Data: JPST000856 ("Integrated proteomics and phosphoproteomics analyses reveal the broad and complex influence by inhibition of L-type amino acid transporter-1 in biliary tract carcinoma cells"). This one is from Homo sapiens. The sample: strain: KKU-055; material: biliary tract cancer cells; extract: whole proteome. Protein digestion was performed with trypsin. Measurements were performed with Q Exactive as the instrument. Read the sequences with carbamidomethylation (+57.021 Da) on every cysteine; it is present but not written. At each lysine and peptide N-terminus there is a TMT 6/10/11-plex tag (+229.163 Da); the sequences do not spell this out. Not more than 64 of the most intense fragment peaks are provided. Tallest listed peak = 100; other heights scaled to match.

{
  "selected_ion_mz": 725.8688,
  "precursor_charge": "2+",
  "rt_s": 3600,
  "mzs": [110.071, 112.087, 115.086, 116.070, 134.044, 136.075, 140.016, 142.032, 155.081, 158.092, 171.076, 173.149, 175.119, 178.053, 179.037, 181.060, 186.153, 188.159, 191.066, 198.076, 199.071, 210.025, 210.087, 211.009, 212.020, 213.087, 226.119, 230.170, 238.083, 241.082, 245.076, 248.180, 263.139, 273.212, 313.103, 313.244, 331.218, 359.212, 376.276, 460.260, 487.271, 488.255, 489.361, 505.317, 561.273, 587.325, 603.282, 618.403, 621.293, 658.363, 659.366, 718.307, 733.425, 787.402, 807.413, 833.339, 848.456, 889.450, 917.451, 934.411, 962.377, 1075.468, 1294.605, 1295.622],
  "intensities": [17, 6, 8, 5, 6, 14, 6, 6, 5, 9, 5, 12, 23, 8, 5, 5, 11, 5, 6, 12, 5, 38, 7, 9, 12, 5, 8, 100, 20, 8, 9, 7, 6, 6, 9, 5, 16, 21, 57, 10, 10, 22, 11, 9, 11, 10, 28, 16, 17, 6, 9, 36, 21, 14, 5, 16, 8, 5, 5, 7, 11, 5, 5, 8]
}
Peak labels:
y1+ 376.276
y2+ 489.361
y3+ 618.403
y4+ 733.425
y5+ 848.456
b1+ 359.212
b2+ 488.255
b3+ 603.282
b4+ 718.307
b5+ 833.339
b6+ 962.377
b7+ 1075.468
a1+ 331.218
a2+ 460.260
cleaved tag 230.170
Best match: EEDN(deam)DEIK, very high
PTMs: deamidation on N4 | Mass error: -0.7 ppm | Cleavages seen: 7 of 7 | Observed mass: 1449.723 Da